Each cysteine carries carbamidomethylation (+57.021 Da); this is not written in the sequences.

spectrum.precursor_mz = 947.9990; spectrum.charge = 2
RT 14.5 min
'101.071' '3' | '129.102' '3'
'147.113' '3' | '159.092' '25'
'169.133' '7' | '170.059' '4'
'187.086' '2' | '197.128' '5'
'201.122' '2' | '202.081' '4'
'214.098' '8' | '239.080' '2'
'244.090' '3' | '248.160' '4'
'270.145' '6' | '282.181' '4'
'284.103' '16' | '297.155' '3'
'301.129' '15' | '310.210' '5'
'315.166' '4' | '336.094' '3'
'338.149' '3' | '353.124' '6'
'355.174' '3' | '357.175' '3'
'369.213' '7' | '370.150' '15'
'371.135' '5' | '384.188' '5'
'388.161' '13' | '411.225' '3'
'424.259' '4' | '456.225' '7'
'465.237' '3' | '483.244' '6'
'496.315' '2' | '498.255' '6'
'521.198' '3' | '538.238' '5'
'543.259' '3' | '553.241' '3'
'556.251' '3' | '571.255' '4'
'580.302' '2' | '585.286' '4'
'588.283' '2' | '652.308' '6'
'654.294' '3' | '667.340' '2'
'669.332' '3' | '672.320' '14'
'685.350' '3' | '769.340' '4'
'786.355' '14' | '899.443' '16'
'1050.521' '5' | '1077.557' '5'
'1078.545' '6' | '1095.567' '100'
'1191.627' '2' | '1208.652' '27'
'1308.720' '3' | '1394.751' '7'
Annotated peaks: 147.113: y1+; 248.160: y2+; 411.225: y3+; 498.255: y4+; 585.286: y5+; 672.320: y6+; 786.355: y7+; 899.443: y8+; 1095.567: y10+; 1208.652: y11+; 1394.751: y13+; 301.129: b2+; 388.161: b3+; 129.102: y1-H2O+; 769.340: y7-NH3+; 1077.557: y10-H2O+; 1078.545: y10-NH3+; 1191.627: y11-NH3+; 284.103: b2-NH3+; 370.150: b3-H2O+; 371.135: b3-NH3+; 571.255: b5-NH3+; 669.332: b6-H2O+; 169.133: int. PV-CO; 197.128: int. PV; 201.122: int. SL; 202.081: int. NS; 297.155: int. NSL-H2O; 310.210: int. VIP; 315.166: int. NSL; 159.092: immonium W
Candidates, best first: {"WNSLSVIPVLNSSSYTK": "high"}
Modifications: none | Calculated mass: 1893.9836 Da | Error: -0.1 ppm | Share of listed intensity explained: 73% | Stretches of unproven order: W1-N2, S5-V6, P8-V9

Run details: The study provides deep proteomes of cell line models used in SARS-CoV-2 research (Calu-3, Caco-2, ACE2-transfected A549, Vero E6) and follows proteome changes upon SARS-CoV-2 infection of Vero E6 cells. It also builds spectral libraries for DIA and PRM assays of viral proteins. Digestion was done with trypsin. The spectra were recorded on Orbitrap Fusion Lumos.